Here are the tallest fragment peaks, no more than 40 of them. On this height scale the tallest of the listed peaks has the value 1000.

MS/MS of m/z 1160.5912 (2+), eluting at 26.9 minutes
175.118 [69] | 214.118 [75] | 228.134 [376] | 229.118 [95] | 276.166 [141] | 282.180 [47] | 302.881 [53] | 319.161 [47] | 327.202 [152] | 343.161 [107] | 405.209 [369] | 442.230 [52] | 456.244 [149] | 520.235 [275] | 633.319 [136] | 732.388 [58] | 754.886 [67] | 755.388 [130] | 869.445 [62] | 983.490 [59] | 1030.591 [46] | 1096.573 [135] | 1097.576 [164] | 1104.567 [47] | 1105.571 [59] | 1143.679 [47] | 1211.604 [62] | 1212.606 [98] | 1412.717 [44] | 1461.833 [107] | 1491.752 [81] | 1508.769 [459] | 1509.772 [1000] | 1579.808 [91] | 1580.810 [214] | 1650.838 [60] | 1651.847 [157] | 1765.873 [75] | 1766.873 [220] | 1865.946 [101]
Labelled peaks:
mz,ion
175.118,y1
276.166,y2
405.209,y3
520.235,y4
633.319,y5
732.388,y6
869.445,y7
983.490,y8
1096.573,y9
1211.604,y10
1508.769,y13
754.886,y13++
1579.808,y14
1650.838,y15
1765.873,y16
228.134,b2
327.202,b3
456.244,b4
1491.752,y13-NH3
214.118,int. NV
229.118,int. VE
343.161,int. NVE
442.230,int. NVEV
1097.576,y9 isotope
Assignment: LNVEVDAAPTVDLNHVLN(deam)ETR [very strong]
Mods: deamidation on N18
Formula: C99H162N28O36
Explained intensity: 58%
Bond coverage: 17 of 20
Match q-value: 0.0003
Neutral mass: 2319.168 Da

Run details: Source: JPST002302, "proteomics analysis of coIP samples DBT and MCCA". The sample derives from Mus musculus. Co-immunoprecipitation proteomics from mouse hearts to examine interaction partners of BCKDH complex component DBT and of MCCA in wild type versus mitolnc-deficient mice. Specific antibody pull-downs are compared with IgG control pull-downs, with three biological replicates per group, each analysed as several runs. Heart lysates in RIPA buffer immunoprecipitated with anti-DBT, anti-MCCA or IgG on protein G beads; tryptic peptides analysed label-free by nanoLC C18 on Q Exactive HF, positive ESI, data-dependent acquisition. Conditions of this sample: treatment: anti-MCCA antibody pull-down. Proteins were digested with trypsin. MS/MS fragmentation: HCD.